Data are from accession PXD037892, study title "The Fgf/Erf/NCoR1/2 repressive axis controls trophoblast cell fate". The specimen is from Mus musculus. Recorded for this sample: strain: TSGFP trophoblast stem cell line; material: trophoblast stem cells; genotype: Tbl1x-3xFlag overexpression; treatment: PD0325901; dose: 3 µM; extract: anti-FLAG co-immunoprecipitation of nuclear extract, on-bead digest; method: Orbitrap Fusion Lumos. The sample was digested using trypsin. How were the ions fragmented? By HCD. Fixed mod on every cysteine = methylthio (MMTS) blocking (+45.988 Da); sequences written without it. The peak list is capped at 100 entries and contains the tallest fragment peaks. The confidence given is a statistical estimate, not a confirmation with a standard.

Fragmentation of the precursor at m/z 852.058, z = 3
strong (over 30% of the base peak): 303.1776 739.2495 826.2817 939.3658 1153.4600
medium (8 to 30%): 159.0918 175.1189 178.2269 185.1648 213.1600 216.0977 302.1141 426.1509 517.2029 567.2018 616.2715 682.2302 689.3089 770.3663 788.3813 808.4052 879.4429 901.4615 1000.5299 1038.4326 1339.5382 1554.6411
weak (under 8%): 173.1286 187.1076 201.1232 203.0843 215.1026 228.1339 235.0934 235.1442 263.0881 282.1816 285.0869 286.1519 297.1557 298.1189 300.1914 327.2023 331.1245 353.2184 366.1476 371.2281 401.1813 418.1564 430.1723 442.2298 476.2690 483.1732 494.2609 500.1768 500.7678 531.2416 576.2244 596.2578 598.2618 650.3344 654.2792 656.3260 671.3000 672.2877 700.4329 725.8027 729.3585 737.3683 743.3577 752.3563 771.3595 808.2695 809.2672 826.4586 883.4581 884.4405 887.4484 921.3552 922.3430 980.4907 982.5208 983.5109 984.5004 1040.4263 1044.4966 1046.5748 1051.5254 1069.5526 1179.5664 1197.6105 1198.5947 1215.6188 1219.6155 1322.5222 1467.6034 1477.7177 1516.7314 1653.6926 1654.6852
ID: LVSASTDNIVSQWDVLSGDCDQR (99%)
Modifications: only the fixed ones | Chemical formula: C105H168N30O40S2 | Share of listed intensity explained: 78% | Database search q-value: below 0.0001 | Source protein: Retinoblastoma-binding protein 5 (Rbbp5, Q8BX09) | Location: 81-103 | Organism: Mus musculus
Assigned peaks: 175.1189 (y1), 303.1776 (y2), 567.2018 (y4), 682.2302 (y5), 739.2495 (y6), 826.2817 (y7), 939.3658 (y8), 1038.4326 (y9), 1153.4600 (y10), 1339.5382 (y11), 1467.6034 (y12), 1554.6411 (y13), 1653.6926 (y14), 213.1600 (b2), 300.1914 (b3), 371.2281 (b4), 788.3813 (b8), 901.4615 (b9), 1000.5299 (b10), 1215.6188 (b12), 1516.7314 (b14), 286.1519 (y2-NH3), 401.1813 (y3-NH3), 808.2695 (y7-H2O), 921.3552 (y8-H2O), 922.3430 (y8-NH3), 1322.5222 (y11-NH3), 282.1816 (b3-H2O), 353.2184 (b4-H2O), 656.3260 (b7-H2O), 770.3663 (b8-H2O), 883.4581 (b9-H2O), 884.4405 (b9-NH3), 982.5208 (b10-H2O), 983.5109 (b10-NH3), 1069.5526 (b11-H2O), 1197.6105 (b12-H2O), 1198.5947 (b12-NH3), 185.1648 (a2), 173.1286 (int(LS-CO)), 187.1076 (int(VS)), 201.1232 (int(LS)), 215.1026 (int(DV)), 216.0977 (int(SQ)), 228.1339 (int(NI)), 302.1141 (int(WD)), 327.2023 (int(NIV)), 331.1245 (int(TDN)), 418.1564 (int(STDN)), 430.1723 (int(QWD)), 442.2298 (int(DNIV)), 517.2029 (int(SQWD)), 159.0918 (Imm-W), 809.2672 (y7-H2O iso1), 1654.6852 (y14 iso1)